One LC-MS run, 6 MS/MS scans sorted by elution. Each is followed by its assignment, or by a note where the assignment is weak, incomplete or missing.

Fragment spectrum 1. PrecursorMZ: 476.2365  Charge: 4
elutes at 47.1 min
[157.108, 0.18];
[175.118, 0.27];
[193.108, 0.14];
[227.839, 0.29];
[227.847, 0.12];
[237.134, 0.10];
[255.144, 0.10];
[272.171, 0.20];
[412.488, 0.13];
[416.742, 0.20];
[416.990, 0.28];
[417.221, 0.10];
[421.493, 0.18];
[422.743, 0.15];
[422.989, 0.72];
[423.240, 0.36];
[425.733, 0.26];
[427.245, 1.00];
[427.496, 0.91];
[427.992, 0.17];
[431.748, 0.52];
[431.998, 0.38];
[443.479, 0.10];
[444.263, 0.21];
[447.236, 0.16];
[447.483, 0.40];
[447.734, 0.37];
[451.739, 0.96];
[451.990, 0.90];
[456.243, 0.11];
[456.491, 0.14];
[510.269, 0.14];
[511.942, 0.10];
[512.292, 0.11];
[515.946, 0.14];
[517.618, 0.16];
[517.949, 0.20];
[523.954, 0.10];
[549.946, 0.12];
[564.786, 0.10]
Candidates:
1. (tmtpro)-TRS(ph)RS(ph)PSHTRPR: 30%
2. (tmtpro)-TRSRS(ph)PS(ph)HTRPR: 20%
3. (tmtpro)-T(ph)RSRS(ph)PSHTRPR: 15%
4. (tmtpro)-TRS(ph)RSPS(ph)HTRPR: 5%
5. other: 30%
Positional isomers that this scan does not fully resolve.
Assignments for the leading candidate:
[157.108, 0.18] = y1-18;
[175.118, 0.27] = y1;
[193.108, 0.14] = ?;
[227.839, 0.29] = ?;
[227.847, 0.12] = ?;
[237.134, 0.10] = ?;
[255.144, 0.10] = y2-17;
[272.171, 0.20] = y2;
[412.488, 0.13] = ?;
[416.742, 0.20] = ?;
[416.990, 0.28] = ?;
[417.221, 0.10] = y7-17^2;
[421.493, 0.18] = ?;
[422.743, 0.15] = ?;
[422.989, 0.72] = ?;
[423.240, 0.36] = ?;
[425.733, 0.26] = y7^2;
[427.245, 1.00] = ?;
[427.496, 0.91] = ?;
[427.992, 0.17] = ?;
[431.748, 0.52] = ?;
[431.998, 0.38] = ?;
[443.479, 0.10] = ?;
[444.263, 0.21] = ?;
[447.236, 0.16] = ?;
[447.483, 0.40] = ?;
[447.734, 0.37] = ?;
[451.739, 0.96] = prec-98^4;
[451.990, 0.90] = prec-98^4 isotope;
[456.243, 0.11] = ?;
[456.491, 0.14] = ?;
[510.269, 0.14] = ?;
[511.942, 0.10] = ?;
[512.292, 0.11] = y4-17;
[515.946, 0.14] = ?;
[517.618, 0.16] = ?;
[517.949, 0.20] = ?;
[523.954, 0.10] = ?;
[549.946, 0.12] = ?;
[564.786, 0.10] = ?

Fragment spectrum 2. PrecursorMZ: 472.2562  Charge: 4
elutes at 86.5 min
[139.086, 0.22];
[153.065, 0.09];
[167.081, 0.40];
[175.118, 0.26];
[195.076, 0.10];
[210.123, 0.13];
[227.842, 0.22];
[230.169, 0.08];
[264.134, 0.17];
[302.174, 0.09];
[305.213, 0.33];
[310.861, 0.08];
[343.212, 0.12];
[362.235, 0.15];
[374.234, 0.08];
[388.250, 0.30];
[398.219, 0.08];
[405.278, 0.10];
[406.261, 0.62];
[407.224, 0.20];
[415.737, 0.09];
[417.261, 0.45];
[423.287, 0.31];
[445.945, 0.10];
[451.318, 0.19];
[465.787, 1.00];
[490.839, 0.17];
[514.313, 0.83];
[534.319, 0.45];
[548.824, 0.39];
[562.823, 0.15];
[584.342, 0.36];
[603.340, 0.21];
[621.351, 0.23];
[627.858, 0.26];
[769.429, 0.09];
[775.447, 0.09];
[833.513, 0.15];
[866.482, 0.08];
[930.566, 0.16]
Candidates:
1. (tmtpro)-TQSAS(ph)PPPK(tmtpro)ER: 99%
Assignments:
[139.086, 0.22] = ?;
[153.065, 0.09] = ?;
[167.081, 0.40] = ?;
[175.118, 0.26] = y1;
[195.076, 0.10] = ?;
[210.123, 0.13] = ?;
[227.842, 0.22] = ?;
[230.169, 0.08] = ?;
[264.134, 0.17] = ?;
[302.174, 0.09] = ?;
[305.213, 0.33] = whole tag;
[310.861, 0.08] = y5^3;
[343.212, 0.12] = y6^3;
[362.235, 0.15] = ?;
[374.234, 0.08] = ?;
[388.250, 0.30] = ?;
[398.219, 0.08] = ?;
[405.278, 0.10] = ?;
[406.261, 0.62] = b1;
[407.224, 0.20] = ?;
[415.737, 0.09] = ?;
[417.261, 0.45] = y4^2;
[423.287, 0.31] = ?;
[445.945, 0.10] = ?;
[451.318, 0.19] = ?;
[465.787, 1.00] = y5^2;
[490.839, 0.17] = ?;
[514.313, 0.83] = y6^2;
[534.319, 0.45] = b2;
[548.824, 0.39] = y7-98^2;
[562.823, 0.15] = ?;
[584.342, 0.36] = y8-98^2;
[603.340, 0.21] = b3-18;
[621.351, 0.23] = b3;
[627.858, 0.26] = y9-98^2;
[769.429, 0.09] = ?;
[775.447, 0.09] = ?;
[833.513, 0.15] = y4;
[866.482, 0.08] = ?;
[930.566, 0.16] = y5

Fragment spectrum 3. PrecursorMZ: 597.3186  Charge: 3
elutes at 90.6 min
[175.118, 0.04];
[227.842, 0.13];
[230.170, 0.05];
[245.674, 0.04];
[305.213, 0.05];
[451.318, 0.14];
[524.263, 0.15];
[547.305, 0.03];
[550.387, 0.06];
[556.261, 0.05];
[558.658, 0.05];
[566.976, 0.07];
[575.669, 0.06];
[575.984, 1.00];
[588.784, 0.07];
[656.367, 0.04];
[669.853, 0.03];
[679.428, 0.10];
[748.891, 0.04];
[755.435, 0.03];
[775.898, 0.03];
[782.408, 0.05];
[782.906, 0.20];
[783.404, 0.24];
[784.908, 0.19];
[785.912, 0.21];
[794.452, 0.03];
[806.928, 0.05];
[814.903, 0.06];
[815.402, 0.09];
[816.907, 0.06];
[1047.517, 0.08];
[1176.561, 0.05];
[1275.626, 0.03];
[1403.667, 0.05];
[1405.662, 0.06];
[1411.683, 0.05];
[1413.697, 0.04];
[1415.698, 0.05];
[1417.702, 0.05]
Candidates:
1. (tmtpro)-M(ox)REVC(cam)DEVK(tmtpro): 90%
Assignments:
[175.118, 0.04] = ?;
[227.842, 0.13] = ?;
[230.170, 0.05] = ?;
[245.674, 0.04] = ?;
[305.213, 0.05] = whole tag;
[451.318, 0.14] = y1;
[524.263, 0.15] = ?;
[547.305, 0.03] = ?;
[550.387, 0.06] = y2;
[556.261, 0.05] = b6^2;
[558.658, 0.05] = ?;
[566.976, 0.07] = ?;
[575.669, 0.06] = ?;
[575.984, 1.00] = prec-64^3;
[588.784, 0.07] = ?;
[656.367, 0.04] = ?;
[669.853, 0.03] = y8^2;
[679.428, 0.10] = y3;
[748.891, 0.04] = ?;
[755.435, 0.03] = ?;
[775.898, 0.03] = ?;
[782.408, 0.05] = ?;
[782.906, 0.20] = ?;
[783.404, 0.24] = ?;
[784.908, 0.19] = ?;
[785.912, 0.21] = ?;
[794.452, 0.03] = y4;
[806.928, 0.05] = ?;
[814.903, 0.06] = ?;
[815.402, 0.09] = ?;
[816.907, 0.06] = ?;
[1047.517, 0.08] = b6-64;
[1176.561, 0.05] = b7-64;
[1275.626, 0.03] = b8-64;
[1403.667, 0.05] = ?;
[1405.662, 0.06] = ?;
[1411.683, 0.05] = ?;
[1413.697, 0.04] = ?;
[1415.698, 0.05] = ?;
[1417.702, 0.05] = ?

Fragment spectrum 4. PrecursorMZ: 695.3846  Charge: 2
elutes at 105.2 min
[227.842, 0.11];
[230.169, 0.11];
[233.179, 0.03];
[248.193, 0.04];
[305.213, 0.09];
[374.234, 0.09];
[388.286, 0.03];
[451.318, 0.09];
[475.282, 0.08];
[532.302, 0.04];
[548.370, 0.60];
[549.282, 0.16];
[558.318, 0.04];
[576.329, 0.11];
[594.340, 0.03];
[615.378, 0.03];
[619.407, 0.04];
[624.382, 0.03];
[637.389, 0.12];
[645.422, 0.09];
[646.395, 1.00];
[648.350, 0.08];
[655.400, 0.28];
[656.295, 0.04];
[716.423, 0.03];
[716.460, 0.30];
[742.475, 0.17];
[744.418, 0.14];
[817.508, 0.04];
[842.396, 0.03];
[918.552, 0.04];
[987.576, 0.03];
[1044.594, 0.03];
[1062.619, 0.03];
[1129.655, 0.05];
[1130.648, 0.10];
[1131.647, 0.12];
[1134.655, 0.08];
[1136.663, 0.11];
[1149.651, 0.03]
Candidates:
1. (tmtpro)-S(ph)TTPAPK(tmtpro): 98%
Assignments:
[227.842, 0.11] = ?;
[230.169, 0.11] = ?;
[233.179, 0.03] = ?;
[248.193, 0.04] = ?;
[305.213, 0.09] = whole tag;
[374.234, 0.09] = ?;
[388.286, 0.03] = ?;
[451.318, 0.09] = y1;
[475.282, 0.08] = b2-98;
[532.302, 0.04] = ?;
[548.370, 0.60] = y2;
[549.282, 0.16] = ?;
[558.318, 0.04] = ?;
[576.329, 0.11] = b3-98;
[594.340, 0.03] = ?;
[615.378, 0.03] = ?;
[619.407, 0.04] = y3;
[624.382, 0.03] = ?;
[637.389, 0.12] = ?;
[645.422, 0.09] = ?;
[646.395, 1.00] = prec-98^2;
[648.350, 0.08] = ?;
[655.400, 0.28] = ?;
[656.295, 0.04] = b3-18;
[716.423, 0.03] = ?;
[716.460, 0.30] = y4;
[742.475, 0.17] = ?;
[744.418, 0.14] = b5-98;
[817.508, 0.04] = y5;
[842.396, 0.03] = b5;
[918.552, 0.04] = y6;
[987.576, 0.03] = ?;
[1044.594, 0.03] = ?;
[1062.619, 0.03] = ?;
[1129.655, 0.05] = ?;
[1130.648, 0.10] = ?;
[1131.647, 0.12] = ?;
[1134.655, 0.08] = ?;
[1136.663, 0.11] = ?;
[1149.651, 0.03] = ?

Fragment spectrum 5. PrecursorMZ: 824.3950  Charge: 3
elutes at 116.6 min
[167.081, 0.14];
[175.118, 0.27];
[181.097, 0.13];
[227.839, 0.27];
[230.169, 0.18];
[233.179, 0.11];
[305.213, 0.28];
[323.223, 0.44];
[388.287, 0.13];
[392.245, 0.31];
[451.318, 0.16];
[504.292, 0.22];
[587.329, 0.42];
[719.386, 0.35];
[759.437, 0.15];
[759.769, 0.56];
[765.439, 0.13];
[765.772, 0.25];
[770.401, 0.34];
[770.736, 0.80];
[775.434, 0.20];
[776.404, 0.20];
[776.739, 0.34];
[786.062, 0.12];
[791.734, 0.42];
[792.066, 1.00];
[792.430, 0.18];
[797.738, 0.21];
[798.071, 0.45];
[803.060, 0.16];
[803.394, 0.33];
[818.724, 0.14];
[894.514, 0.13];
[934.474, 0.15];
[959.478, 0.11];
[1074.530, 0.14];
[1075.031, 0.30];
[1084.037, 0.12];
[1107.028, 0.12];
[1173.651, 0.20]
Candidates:
1. (tmtpro)-SPTEPM(ox)PPRGS(ph)LTGVQTC(cam)R: 25%
2. (tmtpro)-SPTEPM(ox)PPRGSLTGVQT(ph)C(cam)R: 20%
3. (tmtpro)-SPTEPM(ox)PPRGSLT(ph)GVQTC(cam)R: 10%
4. other: 45%
Positional isomers that this scan does not fully resolve.
Assignments for the leading candidate:
[167.081, 0.14] = ?;
[175.118, 0.27] = y1;
[181.097, 0.13] = ?;
[227.839, 0.27] = ?;
[230.169, 0.18] = ?;
[233.179, 0.11] = ?;
[305.213, 0.28] = whole tag;
[323.223, 0.44] = ?;
[388.287, 0.13] = ?;
[392.245, 0.31] = b1;
[451.318, 0.16] = ?;
[504.292, 0.22] = ?;
[587.329, 0.42] = ?;
[719.386, 0.35] = b4;
[759.437, 0.15] = ?;
[759.769, 0.56] = ?;
[765.439, 0.13] = ?;
[765.772, 0.25] = ?;
[770.401, 0.34] = ?;
[770.736, 0.80] = ?;
[775.434, 0.20] = ?;
[776.404, 0.20] = ?;
[776.739, 0.34] = ?;
[786.062, 0.12] = ?;
[791.734, 0.42] = prec-98^3;
[792.066, 1.00] = prec-98^3 isotope;
[792.430, 0.18] = ?;
[797.738, 0.21] = ?;
[798.071, 0.45] = ?;
[803.060, 0.16] = prec-64^3;
[803.394, 0.33] = y7-18;
[818.724, 0.14] = prec-17^3;
[894.514, 0.13] = ?;
[934.474, 0.15] = y8;
[959.478, 0.11] = ?;
[1074.530, 0.14] = ?;
[1075.031, 0.30] = ?;
[1084.037, 0.12] = ?;
[1107.028, 0.12] = ?;
[1173.651, 0.20] = ?

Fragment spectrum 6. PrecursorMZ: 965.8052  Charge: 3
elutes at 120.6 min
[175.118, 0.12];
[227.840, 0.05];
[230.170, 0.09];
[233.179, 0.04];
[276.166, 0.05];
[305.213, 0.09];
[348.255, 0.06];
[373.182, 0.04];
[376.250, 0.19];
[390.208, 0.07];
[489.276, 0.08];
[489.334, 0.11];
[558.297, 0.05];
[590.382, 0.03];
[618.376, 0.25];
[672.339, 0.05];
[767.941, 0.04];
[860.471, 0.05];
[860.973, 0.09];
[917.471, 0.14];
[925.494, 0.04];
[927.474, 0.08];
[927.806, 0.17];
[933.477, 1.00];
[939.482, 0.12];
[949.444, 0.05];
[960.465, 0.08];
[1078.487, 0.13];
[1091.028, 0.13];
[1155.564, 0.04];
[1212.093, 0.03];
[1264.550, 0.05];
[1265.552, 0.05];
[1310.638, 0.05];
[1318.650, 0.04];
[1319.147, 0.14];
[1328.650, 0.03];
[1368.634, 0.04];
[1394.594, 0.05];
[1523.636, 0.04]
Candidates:
1. (tmtpro)-AIEPQK(tmtpro)EEADENYNS(ph)VNTR: 99%
Assignments:
[175.118, 0.12] = y1;
[227.840, 0.05] = ?;
[230.170, 0.09] = ?;
[233.179, 0.04] = ?;
[276.166, 0.05] = y2;
[305.213, 0.09] = whole tag;
[348.255, 0.06] = a1;
[373.182, 0.04] = y3-17;
[376.250, 0.19] = b1;
[390.208, 0.07] = y3;
[489.276, 0.08] = y4;
[489.334, 0.11] = b2;
[558.297, 0.05] = y5-98;
[590.382, 0.03] = a3;
[618.376, 0.25] = b3;
[672.339, 0.05] = y6-98;
[767.941, 0.04] = ?;
[860.471, 0.05] = b10^2;
[860.973, 0.09] = b10^2 isotope;
[917.471, 0.14] = ?;
[925.494, 0.04] = ?;
[927.474, 0.08] = ?;
[927.806, 0.17] = ?;
[933.477, 1.00] = ?;
[939.482, 0.12] = ?;
[949.444, 0.05] = y8-98;
[960.465, 0.08] = ?;
[1078.487, 0.13] = y9-98;
[1091.028, 0.13] = ?;
[1155.564, 0.04] = ?;
[1212.093, 0.03] = ?;
[1264.550, 0.05] = y11-98;
[1265.552, 0.05] = y11-98 isotope;
[1310.638, 0.05] = ?;
[1318.650, 0.04] = ?;
[1319.147, 0.14] = ?;
[1328.650, 0.03] = ?;
[1368.634, 0.04] = ?;
[1394.594, 0.05] = ?;
[1523.636, 0.04] = ?

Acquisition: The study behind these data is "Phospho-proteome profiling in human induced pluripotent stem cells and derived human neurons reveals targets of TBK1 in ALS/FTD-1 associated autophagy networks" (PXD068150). The sample is from Homo sapiens. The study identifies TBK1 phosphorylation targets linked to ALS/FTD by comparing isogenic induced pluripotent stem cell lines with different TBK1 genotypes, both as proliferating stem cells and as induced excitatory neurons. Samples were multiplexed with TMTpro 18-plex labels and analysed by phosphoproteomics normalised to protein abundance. The sample: method: TMTpro 18-plex, Orbitrap HCD MS2. Digested with trypsin. MS/MS fragmentation: HCD.